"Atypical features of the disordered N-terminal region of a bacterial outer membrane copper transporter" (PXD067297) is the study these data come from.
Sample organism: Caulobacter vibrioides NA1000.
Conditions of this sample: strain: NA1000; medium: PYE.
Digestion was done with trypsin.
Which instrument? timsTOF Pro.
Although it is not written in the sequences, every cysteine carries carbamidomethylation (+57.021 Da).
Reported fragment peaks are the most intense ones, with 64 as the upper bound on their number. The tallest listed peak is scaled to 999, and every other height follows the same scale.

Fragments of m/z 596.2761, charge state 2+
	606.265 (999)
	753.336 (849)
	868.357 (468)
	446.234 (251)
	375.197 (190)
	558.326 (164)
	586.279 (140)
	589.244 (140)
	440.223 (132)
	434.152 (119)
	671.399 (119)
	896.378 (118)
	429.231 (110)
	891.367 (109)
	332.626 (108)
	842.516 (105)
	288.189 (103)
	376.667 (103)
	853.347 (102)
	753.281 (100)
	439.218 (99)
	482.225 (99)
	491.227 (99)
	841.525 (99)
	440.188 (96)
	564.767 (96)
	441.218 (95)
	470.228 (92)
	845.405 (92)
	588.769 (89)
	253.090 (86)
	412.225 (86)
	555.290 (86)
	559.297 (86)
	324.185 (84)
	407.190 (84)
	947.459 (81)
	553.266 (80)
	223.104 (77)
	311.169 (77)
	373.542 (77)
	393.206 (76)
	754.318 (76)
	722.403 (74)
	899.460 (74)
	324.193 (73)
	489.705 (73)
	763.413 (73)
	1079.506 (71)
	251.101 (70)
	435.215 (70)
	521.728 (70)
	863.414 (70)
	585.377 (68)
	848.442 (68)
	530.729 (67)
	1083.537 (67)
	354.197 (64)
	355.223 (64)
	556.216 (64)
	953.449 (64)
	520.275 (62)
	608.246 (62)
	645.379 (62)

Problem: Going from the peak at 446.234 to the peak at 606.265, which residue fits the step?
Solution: Difference 160.031, in line with cysteine (C) with carbamidomethylation (residue mass 160.031).

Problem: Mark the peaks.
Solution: y5 = 375.197, y6 = 446.234, y7 = 606.265, y8 = 753.336, y9 = 868.357, y10++ = 491.227, b3 = 324.193, b4 = 439.218, b5 = 586.279, y7-NH3 = 589.244, y10-H2O++ = 482.225

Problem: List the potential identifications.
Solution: (pyro)-QVLDFCAGGGGK (confidence 0.99)

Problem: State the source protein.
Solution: tRNA/rRNA methyltransferase (CCNA_01691, A0A0H3C8K3), residues 234 to 245.

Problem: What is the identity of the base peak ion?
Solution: Ion y7 is the peak at m/z 606.265: the last 7 residues (CAGGGGK), charge 1+.

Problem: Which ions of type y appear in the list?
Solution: y5, y6, y7, y8, y9 and y10.

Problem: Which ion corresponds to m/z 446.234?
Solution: m/z 446.234 is labelled y6, which refers to the last 6 residues (AGGGGK), charge 1+.